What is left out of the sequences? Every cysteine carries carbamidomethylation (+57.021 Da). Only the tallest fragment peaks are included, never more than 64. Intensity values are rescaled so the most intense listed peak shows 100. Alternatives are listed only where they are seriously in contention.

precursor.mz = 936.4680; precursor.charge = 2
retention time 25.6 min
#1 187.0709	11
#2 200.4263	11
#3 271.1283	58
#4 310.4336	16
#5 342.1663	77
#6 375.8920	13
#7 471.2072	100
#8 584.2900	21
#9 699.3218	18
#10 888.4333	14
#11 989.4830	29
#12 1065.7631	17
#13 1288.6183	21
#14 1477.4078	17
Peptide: [+27.9949]-LEAEIDALTAQVDAEQK, weak
Observed mass: 1870.921 Da
Annotated peaks:
187.0709	DA internal
271.1283	b(2)
342.1663	b(3)
471.2072	b(4)
584.2900	b(5)
699.3218	b(6)
888.4333	y(8)
989.4830	y(9)
1288.6183	y(12)

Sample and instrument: Species listed for the study: Dictyostelium discoideum and Salmonella enterica subsp. enterica serovar Typhimurium str. 14028S. Recorded for this sample: fraction: gel slice 2. Proteins were proteolysed with trypsin. Acquisition details: instrument Q Exactive, fragmentation HCD.